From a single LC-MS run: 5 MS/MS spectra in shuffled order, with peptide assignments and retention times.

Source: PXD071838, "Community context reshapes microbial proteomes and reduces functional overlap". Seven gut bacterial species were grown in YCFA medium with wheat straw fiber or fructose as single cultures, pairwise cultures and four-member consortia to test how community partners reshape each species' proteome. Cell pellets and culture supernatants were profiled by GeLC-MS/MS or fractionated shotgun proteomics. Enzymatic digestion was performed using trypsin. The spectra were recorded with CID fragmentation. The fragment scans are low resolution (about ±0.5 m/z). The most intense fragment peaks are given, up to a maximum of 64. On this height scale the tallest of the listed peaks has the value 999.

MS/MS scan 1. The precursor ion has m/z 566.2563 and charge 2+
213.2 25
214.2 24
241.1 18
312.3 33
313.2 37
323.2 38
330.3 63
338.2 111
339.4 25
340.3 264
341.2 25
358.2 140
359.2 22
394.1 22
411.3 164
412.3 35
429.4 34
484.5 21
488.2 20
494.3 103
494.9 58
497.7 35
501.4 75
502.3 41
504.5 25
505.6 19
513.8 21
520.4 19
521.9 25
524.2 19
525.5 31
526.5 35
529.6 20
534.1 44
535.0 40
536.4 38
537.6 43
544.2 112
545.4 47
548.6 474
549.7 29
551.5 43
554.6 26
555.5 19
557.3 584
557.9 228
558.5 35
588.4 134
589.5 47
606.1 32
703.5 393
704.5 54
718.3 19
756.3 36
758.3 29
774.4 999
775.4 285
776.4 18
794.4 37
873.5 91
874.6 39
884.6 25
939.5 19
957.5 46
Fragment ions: b4-H2O = 241.1 | a5 = 330.3 | y2 = 338.2 | b5-H2O = 340.3 | b5 = 358.2 | b5 13C = 359.2 | b6-H2O = 411.3 | b6-H2O 13C = 412.3 | b6 = 429.4 | y9++ = 494.3 | y3 = 501.4 | b7 = 544.2 | b7 13C = 545.4 | prec-H2O++ = 557.3 | y4 = 588.4 | y4 13C = 589.5 | y5 = 703.5 | y5 13C = 704.5 | y6 = 774.4 | y6 13C = 775.4 | b9 = 794.4 | y7 = 873.5 | y7 13C = 874.6 | b10-H2O = 939.5 | b10 = 957.5
Best hit: GSGGVADSYYR - confident, 99%
Retention time: 30.6 min

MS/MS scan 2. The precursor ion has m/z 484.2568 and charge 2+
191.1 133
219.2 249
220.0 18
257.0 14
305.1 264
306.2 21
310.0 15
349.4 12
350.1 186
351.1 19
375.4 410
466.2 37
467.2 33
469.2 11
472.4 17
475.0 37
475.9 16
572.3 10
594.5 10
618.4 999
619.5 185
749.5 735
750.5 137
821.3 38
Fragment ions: a2 = 191.1 | b2 = 219.2 | b3 = 350.1 | b3 13C = 351.1 | y7++ = 375.4 | y6 = 618.4 | y6 13C = 619.5 | y7 = 749.5 | y7 13C = 750.5 | b8 = 821.3
Best hit: AFMPFGGIK - confident, 99%
Retention time: 59.6 min

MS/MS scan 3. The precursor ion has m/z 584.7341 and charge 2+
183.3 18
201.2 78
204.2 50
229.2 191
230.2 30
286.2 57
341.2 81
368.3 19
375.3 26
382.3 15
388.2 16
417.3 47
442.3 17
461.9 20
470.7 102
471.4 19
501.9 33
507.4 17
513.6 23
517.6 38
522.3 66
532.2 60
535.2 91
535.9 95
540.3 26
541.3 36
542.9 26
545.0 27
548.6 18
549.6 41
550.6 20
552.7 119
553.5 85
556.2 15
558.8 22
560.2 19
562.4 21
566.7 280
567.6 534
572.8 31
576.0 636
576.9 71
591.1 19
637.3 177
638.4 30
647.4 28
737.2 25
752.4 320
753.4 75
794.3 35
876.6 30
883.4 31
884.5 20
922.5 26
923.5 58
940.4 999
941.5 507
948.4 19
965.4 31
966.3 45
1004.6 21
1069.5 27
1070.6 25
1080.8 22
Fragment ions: a2 = 201.2 | y2 = 204.2 | b2 = 229.2 | b3 = 286.2 | y4 = 375.3 | b4 = 417.3 | y9++ = 470.7 | y5 = 522.3 | b5 = 532.2 | y10++ = 535.2 | prec-H2O++ = 576.0 | y6 = 637.3 | y6 13C = 638.4 | b6 = 647.4 | y7 = 752.4 | y7 13C = 753.4 | b7 = 794.3 | y8 = 883.4 | y8 13C = 884.5 | y9 = 940.4 | y9 13C = 941.5 | b9-NH3 = 948.4 | b9 = 965.4 | y10 = 1069.5
Best hit: VEGMDDM(ox)GNGK - confident, 99%
Retention time: 19.3 min

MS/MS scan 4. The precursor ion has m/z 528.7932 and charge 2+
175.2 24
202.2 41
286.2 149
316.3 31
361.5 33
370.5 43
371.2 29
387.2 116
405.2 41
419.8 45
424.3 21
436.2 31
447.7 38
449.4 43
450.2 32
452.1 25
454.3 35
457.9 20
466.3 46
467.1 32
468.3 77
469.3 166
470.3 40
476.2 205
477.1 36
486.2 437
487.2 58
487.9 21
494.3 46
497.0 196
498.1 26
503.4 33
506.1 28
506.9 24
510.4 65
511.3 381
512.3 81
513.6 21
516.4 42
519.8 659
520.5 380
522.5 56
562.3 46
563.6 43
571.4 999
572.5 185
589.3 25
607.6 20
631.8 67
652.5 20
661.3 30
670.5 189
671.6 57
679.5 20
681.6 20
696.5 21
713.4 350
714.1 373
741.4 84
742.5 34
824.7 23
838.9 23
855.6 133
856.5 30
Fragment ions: y1 = 175.2 | b2 = 202.2 | y5++ = 286.2 | b3 = 316.3 | b4 = 387.2 | b5-H2O = 468.3 | b5-NH3 = 469.3 | b5-NH3 13C = 470.3 | b5 = 486.2 | b5 13C = 487.2 | prec-H2O++ = 519.8 | y5 = 571.4 | y5 13C = 572.5 | y6-H2O = 652.5 | y6 = 670.5 | y6 13C = 671.6 | b7 = 696.5 | y7 = 741.4 | y7 13C = 742.5 | y8 = 855.6 | y8 13C = 856.5
Best hit: NSNAVPISVR - confident, 99%
Retention time: 32.5 min

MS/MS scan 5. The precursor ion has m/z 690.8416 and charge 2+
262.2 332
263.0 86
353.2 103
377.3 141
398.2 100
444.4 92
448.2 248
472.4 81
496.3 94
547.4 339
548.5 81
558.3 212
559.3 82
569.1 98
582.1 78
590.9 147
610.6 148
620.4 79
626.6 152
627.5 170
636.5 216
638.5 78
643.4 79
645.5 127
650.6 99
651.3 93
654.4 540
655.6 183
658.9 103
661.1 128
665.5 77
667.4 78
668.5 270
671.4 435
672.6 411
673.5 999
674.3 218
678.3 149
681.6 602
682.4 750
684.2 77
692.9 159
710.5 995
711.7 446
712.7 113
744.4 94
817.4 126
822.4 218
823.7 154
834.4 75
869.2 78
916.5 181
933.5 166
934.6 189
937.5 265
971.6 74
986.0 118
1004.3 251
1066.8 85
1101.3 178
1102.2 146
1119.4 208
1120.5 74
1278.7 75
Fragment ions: y2 = 262.2 | y3 = 377.3 | b4 = 444.4 | y4 = 448.2 | y5 = 547.4 | y5 13C = 548.5 | b5 = 558.3 | b5 13C = 559.3 | y10-H2O++ = 582.1 | y10++ = 590.9 | a6 = 643.4 | b6-NH3 = 654.4 | b6 = 671.4 | prec-H2O++ = 681.6 | y6 = 710.5 | b7-NH3 = 817.4 | b7 = 834.4 | b8-NH3 = 916.5 | b8 = 933.5 | y8 = 937.5 | b10 = 1119.4 | b10 13C = 1120.5
Best hit: ISNENIYVADSR - confident, 99%
Retention time: 37.4 min